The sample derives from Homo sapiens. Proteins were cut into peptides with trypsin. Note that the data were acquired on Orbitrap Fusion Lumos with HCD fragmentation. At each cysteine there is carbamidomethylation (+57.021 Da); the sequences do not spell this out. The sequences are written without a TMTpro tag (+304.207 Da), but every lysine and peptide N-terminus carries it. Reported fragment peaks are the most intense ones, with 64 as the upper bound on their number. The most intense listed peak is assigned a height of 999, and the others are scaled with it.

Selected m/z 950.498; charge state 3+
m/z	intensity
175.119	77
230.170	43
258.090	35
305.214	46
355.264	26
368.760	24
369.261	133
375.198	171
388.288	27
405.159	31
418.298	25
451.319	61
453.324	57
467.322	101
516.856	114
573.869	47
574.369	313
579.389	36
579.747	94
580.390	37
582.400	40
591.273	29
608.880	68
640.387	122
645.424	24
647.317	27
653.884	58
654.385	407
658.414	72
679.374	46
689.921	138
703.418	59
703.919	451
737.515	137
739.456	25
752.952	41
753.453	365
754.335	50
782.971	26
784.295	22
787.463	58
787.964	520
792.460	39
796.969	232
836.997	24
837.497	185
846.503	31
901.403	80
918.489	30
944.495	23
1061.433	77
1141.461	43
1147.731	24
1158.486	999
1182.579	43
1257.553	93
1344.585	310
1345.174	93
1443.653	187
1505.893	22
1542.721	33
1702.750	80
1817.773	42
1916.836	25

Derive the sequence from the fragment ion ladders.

Precursor record: m/z 950.498 | charge 3+ | neutral mass 2848.472 Da.

The y ions, taken from the C-terminus, build up from water plus a proton (19.018):
y1 175.119: +156.101 = R
y3 375.198: +200.079 = a gap that may be A + E (this step gives no order)
y5 591.273: +216.075 = a gap that may be D + T, or E + S (this step gives no order)
y6 754.335: +163.062 = Y
y7 901.403: +147.068 = F
y8 1061.433: +160.030 = C(+57.02)
y9 1158.486: +97.053 = P
y10 1257.553: +99.067 = V
y11 1344.585: +87.032 = S
y12 1443.653: +99.068 = V
y13 1542.721: +99.068 = V
y14 1702.750: +160.029 = C(+57.02)
y15 1817.773: +115.023 = D
y16 1916.836: +99.063 = V
Delta mass, final y ion to intact peptide (MH+): 932.64 = residues not identified by this step

In the b series, reading runs from the N-terminus and begins at a proton (1.007):
b1 737.515: +736.508 = K(+304.21) with the terminal +304.21
b(n) 1147.731: +410.216 = residues not identified by this step
b(n) 1505.893: +358.162 = residues not identified by this step

Given the precursor mass, the b ion at 737.515 and the y ion at 1916.836 break bonds that are 196.14 apart: a gap that may be P + V (this step gives no order)

Putting the steps together: K(196.14 Da)VDCVVSVPCFY(216.075 Da)(200.079 Da)R. This is not a full sequence.

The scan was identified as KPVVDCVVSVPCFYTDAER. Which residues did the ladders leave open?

196.14 Da is PV, whose residues add up to 196.121.
216.075 Da is TD, whose residues add up to 216.075.
200.079 Da is AE, whose residues add up to 200.080.
Peptide mass: 2848.475 Da (calculated).

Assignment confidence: firm
Assigned peaks: {"175.12": "y1", "375.20": "y3", "591.27": "y5", "754.34": "y6", "901.40": "y7", "1061.43": "y8", "1158.49": "y9", "579.75": "y9²⁺", "1257.55": "y10", "1344.59": "y11", "1443.65": "y12", "1542.72": "y13", "1702.75": "y14", "1817.77": "y15", "1916.84": "y16", "737.52": "b1", "369.26": "b1²⁺", "467.32": "b3²⁺", "516.86": "b4²⁺", "1147.73": "b5", "574.37": "b5²⁺", "654.39": "b6²⁺", "703.92": "b7²⁺", "1505.89": "b8", "753.45": "b8²⁺", "796.97": "b9²⁺", "846.50": "b10²⁺", "1141.46": "y9-NH3", "787.96": "b9-H2O²⁺", "837.50": "b10-H2O²⁺", "944.50": "parent-H2O³⁺", "258.09": "internal-PC", "405.16": "internal-PCF", "784.30": "internal-PCFYTD", "305.21": "cleaved tag"}